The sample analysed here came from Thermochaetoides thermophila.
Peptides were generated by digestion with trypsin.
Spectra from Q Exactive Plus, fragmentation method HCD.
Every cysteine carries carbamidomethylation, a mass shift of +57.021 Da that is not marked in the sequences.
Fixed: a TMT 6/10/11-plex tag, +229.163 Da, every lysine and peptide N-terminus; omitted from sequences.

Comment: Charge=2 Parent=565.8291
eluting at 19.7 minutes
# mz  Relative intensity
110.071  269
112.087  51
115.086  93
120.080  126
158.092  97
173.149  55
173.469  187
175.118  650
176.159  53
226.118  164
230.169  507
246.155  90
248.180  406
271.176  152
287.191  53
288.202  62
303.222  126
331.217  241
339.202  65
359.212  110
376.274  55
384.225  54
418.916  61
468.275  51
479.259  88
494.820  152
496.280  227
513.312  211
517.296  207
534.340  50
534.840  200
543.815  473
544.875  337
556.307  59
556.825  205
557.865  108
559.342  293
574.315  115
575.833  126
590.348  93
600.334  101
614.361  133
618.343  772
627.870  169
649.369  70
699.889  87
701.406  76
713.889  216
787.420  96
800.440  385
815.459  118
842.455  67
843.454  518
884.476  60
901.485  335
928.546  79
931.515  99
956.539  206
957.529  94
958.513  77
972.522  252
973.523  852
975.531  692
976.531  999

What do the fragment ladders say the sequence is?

Precursor at m/z 565.8291 and 2+, hence neutral mass 1129.644 Da.

y ladder (C-terminus first), start = water + proton (19.018):
y1 175.118: +156.100 = R
y2 288.202: +113.084 = L/I
y4 513.312: +225.110 = perhaps P + Q (order unknown)
y5 614.361: +101.049 = T
y6 800.440: +186.079 = W
Mass difference, last y ion to MH+: 330.21 = T with the terminal +229.16

Stepping through the b ions from the N-terminus, beginning from a proton (1.007):
b1 331.217: +330.210 = T with the terminal +229.16
b2 517.296: +186.079 = W
b3 618.343: +101.047 = T
b5 843.454: +225.111 = perhaps P + Q (order unknown)
b6 956.539: +113.085 = L/I
MH+ minus water minus the last b ion: 156.10 = R

Sequence with mass gaps: TWT[225.111]LR. Mass does not tell L from I, so L stands for either.

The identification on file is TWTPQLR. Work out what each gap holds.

PQ weighs 225.111, for the gap of 225.111.
The peptide's calculated mass is 1129.645 Da.

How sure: secure
What each peak is:
mz,ion
112.087,immonium R-NH3
158.092,y1-NH3
175.118,y1
230.169,cleaved tag
271.176,y2-NH3
288.202,y2
303.222,a1
331.217,b1
339.202,internal-PQL
513.312,y4
517.296,b2
556.825,precursor-H2O²⁺
590.348,a3
600.334,b3-H2O
614.361,y5
618.343,b3
800.440,y6
815.459,a5
843.454,b5
928.546,a6
956.539,b6